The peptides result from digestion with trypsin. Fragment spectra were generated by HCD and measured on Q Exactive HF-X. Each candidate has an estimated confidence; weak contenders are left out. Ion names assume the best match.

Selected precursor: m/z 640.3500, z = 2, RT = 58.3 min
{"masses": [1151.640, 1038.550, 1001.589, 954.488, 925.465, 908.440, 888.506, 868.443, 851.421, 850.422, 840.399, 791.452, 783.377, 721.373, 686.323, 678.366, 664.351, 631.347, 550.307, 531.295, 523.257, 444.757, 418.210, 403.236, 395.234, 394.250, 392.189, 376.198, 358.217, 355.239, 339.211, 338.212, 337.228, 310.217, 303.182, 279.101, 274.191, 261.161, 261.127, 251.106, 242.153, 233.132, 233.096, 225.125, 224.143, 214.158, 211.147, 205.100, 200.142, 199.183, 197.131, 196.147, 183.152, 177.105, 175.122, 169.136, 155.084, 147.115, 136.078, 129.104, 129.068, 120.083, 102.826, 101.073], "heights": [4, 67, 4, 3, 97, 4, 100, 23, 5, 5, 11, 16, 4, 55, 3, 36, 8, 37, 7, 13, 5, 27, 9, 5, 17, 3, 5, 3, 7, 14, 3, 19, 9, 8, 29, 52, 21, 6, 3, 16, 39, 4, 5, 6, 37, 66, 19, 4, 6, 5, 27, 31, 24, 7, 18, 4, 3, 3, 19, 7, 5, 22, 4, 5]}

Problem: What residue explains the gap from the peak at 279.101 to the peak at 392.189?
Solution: The difference is 113.088, which corresponds to leucine or isoleucine (L/I), residue mass 113.084.

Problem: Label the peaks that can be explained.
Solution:
- 175.122: y1 +R
- 303.182: y3 +GA
- 418.210: y4 +D
- 531.295: y5 +I
- 678.366: y6 +F
- 791.452: y7 +L
- 888.506: y8 +P
- 444.757: y8²⁺
- 1001.589: y9 +I
- 279.101: b2 +YD
- 392.189: b3 +I
- 251.106: a2
- 631.347: prec-H2O²⁺
- 358.217: PLF internal
- 120.083: immonium F
- 136.078: immonium Y

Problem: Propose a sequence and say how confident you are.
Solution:
1. YDIPLFIDGAR | 0.99

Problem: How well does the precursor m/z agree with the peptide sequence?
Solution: Theory gives m/z 640.3377; the error is then +19.2 ppm.

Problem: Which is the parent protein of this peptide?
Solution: Low specificity L-threonine aldolase (CNY62_00475, A0A1D2LK26, Brochothrix thermosphacta), residues 166 to 176; it is shared, with other genes numbering 1.

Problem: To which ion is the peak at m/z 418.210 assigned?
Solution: m/z 418.210 = y4; the last 4 residues (DGAR), charge 1+.

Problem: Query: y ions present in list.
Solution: y1, y3, y4, y5, y6, y7, y8 and y9.